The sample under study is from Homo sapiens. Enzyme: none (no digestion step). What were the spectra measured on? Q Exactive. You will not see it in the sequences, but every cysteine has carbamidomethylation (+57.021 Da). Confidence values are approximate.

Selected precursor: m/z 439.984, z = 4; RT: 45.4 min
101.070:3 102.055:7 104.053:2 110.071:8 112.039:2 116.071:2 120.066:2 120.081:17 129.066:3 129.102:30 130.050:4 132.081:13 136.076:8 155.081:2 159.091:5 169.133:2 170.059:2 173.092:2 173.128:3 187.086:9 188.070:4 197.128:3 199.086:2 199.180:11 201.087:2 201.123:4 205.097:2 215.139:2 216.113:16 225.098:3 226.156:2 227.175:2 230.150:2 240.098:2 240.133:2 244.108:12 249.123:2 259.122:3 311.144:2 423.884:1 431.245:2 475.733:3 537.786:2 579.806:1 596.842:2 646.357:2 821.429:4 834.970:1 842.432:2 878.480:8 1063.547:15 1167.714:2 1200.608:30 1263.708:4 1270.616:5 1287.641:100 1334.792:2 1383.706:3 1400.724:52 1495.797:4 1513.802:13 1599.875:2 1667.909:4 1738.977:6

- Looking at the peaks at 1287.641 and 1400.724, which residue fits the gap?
  A residue mass of 113.084, that of leucine or isoleucine (L/I), matches the observed gap of 113.083.

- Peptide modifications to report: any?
  Modifications to report: none.

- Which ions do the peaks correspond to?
  1287.64 = y10, 1400.72 = y11, 1200.61 = b10, 216.11 = a2, 1063.55 = y8, 1513.80 = y12, 244.11 = b2, 199.18 = IL-CO internal, 110.07 = imm H, 136.08 = imm Y, 102.06 = imm E, 159.09 = imm W, 1270.62 = y10-NH3, 201.12 = LS internal, 1495.80 = b12-NH3, 130.05 = y1-H2O, 821.43 = y6, 1383.71 = y11-NH3, 173.13 = LS-CO internal, 475.73 = y7++, 225.10 = SH internal, 227.18 = IL internal

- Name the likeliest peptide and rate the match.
  GWILSHLETYRRPE
ID confidence: 98%

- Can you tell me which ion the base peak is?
  At m/z 1287.641: y10, corresponding to the last 10 residues (SHLETYRRPE), charge 1+.

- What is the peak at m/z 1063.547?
  m/z 1063.547 = y8; the last 8 residues (LETYRRPE), charge 1+.

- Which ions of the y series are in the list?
  y6, y7, y8, y10, y11 and y12.